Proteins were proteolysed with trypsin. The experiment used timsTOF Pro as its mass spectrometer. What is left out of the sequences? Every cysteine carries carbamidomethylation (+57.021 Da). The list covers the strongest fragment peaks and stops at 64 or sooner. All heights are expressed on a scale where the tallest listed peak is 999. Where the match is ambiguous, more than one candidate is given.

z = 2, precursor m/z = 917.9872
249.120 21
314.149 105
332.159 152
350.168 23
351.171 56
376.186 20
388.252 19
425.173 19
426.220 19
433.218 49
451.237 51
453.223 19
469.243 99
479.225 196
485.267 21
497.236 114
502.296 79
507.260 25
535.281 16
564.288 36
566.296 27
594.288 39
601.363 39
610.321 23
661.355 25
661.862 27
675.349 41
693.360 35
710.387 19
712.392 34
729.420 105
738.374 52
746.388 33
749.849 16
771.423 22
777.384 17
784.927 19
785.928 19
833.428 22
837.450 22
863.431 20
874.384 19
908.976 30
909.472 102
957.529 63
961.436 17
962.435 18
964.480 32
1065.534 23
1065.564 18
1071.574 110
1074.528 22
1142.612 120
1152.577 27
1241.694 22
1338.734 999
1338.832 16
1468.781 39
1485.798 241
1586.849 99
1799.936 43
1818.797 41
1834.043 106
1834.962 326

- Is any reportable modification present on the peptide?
  Nope.

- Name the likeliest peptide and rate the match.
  {"FTTFPVANDLQVNIQK": "99%"}

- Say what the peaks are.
    249.120 b2
  332.159 b3-H2O
  350.168 b3
  388.252 y3
  469.243 a4
  479.225 b4-H2O
  485.267 y4-NH3
  497.236 b4
  502.296 y4
  566.296 a5
  594.288 b5
  601.363 y5
  661.355 y12-NH3^2+
  661.862 y12-NH3^2+ isotope
  675.349 b6-H2O
  693.360 b6
  712.392 y6-NH3
  729.420 y6
  746.388 b7-H2O
  784.927 y14-H2O^2+
  908.976 parent-H2O^2+
  909.472 parent-NH3^2+
  957.529 y8
  1071.574 y9
  1142.612 y10
  1241.694 y11
  1338.734 y12
  1468.781 y13-NH3
  1485.798 y13
  1586.849 y14
  1834.962 parent

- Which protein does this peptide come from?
  Plexin-C1-like (LOC109067648, A0A9Q9X858, Cyprinus carpio), residues 779 to 794.

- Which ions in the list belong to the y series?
  y3, y4, y5, y6, y8, y9, y10, y11, y12, y13 and y14.

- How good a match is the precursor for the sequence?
  Expected m/z 917.9885; deviation -1.4 ppm.